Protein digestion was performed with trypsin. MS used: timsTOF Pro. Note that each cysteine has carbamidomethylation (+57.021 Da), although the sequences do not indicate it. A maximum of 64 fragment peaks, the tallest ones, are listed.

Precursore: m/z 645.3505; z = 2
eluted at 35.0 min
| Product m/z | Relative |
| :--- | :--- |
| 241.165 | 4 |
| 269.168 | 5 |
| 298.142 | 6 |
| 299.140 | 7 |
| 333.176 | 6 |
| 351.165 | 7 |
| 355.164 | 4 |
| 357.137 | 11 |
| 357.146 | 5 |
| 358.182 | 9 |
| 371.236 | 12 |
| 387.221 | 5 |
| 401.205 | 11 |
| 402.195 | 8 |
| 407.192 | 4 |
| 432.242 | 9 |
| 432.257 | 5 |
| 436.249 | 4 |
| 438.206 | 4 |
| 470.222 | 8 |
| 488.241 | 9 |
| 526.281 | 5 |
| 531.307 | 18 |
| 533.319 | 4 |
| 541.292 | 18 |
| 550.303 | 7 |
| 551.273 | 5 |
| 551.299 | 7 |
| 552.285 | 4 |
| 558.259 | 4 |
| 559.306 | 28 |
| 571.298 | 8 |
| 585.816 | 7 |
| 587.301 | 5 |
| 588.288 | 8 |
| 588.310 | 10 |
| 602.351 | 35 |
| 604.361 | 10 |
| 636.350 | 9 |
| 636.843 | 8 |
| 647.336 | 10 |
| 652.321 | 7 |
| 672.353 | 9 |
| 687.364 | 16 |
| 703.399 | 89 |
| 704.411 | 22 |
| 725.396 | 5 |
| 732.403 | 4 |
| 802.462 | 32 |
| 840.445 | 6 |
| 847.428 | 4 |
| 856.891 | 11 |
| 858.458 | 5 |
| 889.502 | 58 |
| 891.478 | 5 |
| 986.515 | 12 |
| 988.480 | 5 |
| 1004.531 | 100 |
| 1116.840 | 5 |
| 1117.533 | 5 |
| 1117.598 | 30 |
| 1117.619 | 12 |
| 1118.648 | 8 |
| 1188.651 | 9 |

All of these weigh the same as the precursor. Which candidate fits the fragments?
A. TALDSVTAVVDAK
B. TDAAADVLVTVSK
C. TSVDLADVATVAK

Answer: A
Per candidate, the matched b and y ions number 15 for A, 2 for B and 3 for C.

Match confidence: 99%
Annotated peaks: {"333.176": "y3", "432.242": "y4", "531.307": "y5", "602.351": "y6", "703.399": "y7", "802.462": "y8", "889.502": "y9", "1004.531": "y10", "1117.619": "y11", "559.306": "y11++", "1188.651": "y12", "401.205": "b4", "488.241": "b5", "587.301": "b6", "858.458": "b9", "436.249": "y9-H2O++", "986.515": "y10-H2O", "550.303": "y11-H2O++", "585.816": "y12-H2O++", "470.222": "b5-H2O", "840.445": "b9-H2O", "636.350": "precursor-H2O++", "636.843": "precursor-NH3++"}